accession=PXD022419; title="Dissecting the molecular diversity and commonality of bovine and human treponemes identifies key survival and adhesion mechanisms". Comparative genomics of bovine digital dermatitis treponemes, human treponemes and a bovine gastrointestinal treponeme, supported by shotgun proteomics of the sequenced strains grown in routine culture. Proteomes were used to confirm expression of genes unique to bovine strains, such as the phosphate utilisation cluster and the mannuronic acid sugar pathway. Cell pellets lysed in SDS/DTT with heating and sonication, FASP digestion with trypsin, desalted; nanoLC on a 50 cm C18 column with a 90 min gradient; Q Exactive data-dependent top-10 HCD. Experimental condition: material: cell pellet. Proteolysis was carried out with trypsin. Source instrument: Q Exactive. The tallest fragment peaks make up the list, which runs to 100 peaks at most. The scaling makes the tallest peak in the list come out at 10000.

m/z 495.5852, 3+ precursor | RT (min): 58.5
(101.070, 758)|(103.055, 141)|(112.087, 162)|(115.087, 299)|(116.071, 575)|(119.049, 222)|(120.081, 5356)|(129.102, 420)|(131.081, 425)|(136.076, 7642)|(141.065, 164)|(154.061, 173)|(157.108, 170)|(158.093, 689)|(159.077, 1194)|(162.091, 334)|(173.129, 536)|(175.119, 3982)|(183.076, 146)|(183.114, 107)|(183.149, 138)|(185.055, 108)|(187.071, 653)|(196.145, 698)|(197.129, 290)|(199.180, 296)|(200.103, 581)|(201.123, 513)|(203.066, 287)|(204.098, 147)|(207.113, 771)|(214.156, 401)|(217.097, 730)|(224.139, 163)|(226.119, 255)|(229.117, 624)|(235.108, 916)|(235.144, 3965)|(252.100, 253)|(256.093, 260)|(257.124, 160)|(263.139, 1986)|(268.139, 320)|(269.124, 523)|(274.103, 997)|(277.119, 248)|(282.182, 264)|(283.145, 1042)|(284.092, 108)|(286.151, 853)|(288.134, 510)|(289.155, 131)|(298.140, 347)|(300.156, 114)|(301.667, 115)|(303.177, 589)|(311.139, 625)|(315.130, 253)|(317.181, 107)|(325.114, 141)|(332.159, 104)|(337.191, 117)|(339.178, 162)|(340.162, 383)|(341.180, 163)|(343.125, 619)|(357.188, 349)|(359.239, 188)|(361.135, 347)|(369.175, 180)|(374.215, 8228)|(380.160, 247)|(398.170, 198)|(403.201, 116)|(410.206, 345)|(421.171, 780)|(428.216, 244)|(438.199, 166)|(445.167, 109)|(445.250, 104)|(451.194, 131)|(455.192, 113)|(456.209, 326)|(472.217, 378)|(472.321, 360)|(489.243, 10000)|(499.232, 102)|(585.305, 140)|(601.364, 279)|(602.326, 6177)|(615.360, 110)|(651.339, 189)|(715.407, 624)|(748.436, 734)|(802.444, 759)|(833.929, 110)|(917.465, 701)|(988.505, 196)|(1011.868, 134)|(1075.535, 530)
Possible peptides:
1. VYFSADSLIDAQR (0.99)
Mods: none
Theoretical neutral mass: 1483.7307 Da
Precursor mass error: +2.1 ppm
Explained intensity: 84%
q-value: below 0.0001
Stretches of unproven order: V1-Y2
Fragment assignments: 489.24 y4, 374.22 y3, 136.08 imm. Y, 602.33 y5, 120.08 imm. F, 175.12 y1, 235.14 a2, 263.14 b2, 159.08 int. SA, 283.15 int. YF-CO, 274.10 int. SAD, 235.11 int. FS, 286.15 y2-NH3, 421.17 int. FSAD, 207.11 int. FS-CO, 802.44 y7, 101.07 imm. Q, 217.10 int. FS-H2O, 917.47 y8, 158.09 y1-NH3, 187.07 int. AD, 311.14 int. YF, 229.12 int. ID, 715.41 y6, 303.18 y2, 200.10 int. AQ, 173.13 int. SL-CO, 1075.54 y10, 201.12 int. SL, 131.08 int. SA-CO, 472.22 y4-NH3, 357.19 y3-NH3, 361.14 int. SADS, 410.21 b3, 203.07 int. DS, 256.09 int. SAD-H2O, 315.13 int. DAQ, 380.16 int. YFS-H2O, 428.22 int. IDAQ, 398.17 int. YFS, 988.51 y9, 157.11 y1-H2O, 141.07 int. SA-H2O, 112.09 imm. R-NH3, 585.31 y5-NH3, 301.67 y5^2, 300.16 int. IDA, 185.06 int. DS-H2O, 183.11 int. SL-H2O